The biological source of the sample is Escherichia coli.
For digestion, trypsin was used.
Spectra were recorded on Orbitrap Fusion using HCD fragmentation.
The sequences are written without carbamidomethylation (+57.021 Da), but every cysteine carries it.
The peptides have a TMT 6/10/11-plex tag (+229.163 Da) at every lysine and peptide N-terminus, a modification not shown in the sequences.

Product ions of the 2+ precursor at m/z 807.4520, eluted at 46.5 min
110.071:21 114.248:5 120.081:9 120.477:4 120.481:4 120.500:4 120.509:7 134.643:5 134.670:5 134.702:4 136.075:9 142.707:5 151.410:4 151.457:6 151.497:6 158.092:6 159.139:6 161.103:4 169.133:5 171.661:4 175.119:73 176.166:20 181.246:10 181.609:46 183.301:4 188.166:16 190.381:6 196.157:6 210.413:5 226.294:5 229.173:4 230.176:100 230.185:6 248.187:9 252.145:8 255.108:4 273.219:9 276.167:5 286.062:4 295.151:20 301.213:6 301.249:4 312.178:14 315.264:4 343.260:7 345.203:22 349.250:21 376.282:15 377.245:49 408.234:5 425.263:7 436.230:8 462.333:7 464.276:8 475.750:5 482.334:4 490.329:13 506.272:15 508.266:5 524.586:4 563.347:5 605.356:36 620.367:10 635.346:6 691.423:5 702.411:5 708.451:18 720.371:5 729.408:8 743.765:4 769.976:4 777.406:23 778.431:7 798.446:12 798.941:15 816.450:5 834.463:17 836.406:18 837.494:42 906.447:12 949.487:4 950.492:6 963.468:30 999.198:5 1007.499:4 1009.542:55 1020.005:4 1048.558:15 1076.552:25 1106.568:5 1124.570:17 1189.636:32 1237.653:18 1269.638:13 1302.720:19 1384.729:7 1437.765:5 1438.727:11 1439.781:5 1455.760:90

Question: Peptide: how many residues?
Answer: 12 residues long.

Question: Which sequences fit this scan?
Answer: FIDGDEGILLHR [high, 99%]

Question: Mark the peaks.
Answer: y1 at 175.119 | y2 at 312.178 | y3 at 425.263 | y6 at 708.451 | y7 at 837.494 | y9 at 1009.542 | y10 at 1124.570 | y11 at 1237.653 | b1 at 377.245 | b2 at 490.329 | b3 at 605.356 | b5 at 777.406 | b6 at 906.447 | b7 at 963.468 | b8 at 1076.552 | b9 at 1189.636 | b10 at 1302.720 | b11 at 1439.781 | y1-NH3 at 158.092 | y2-NH3 at 295.151 | y3-NH3 at 408.234 | y6-NH3 at 691.423 | y10-H2O at 1106.568 | a1 at 349.250 | a2 at 462.333 | a8 at 1048.558 | precursor-H2O 2+ at 798.446 | precursor-NH3 2+ at 798.941 | imm H at 110.071 | imm F at 120.081

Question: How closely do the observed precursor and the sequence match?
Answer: theoretical_mz=807.4461; error=+7.3 ppm.

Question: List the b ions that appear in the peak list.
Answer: b1, b2, b3, b5, b6, b7, b8, b9, b10 and b11.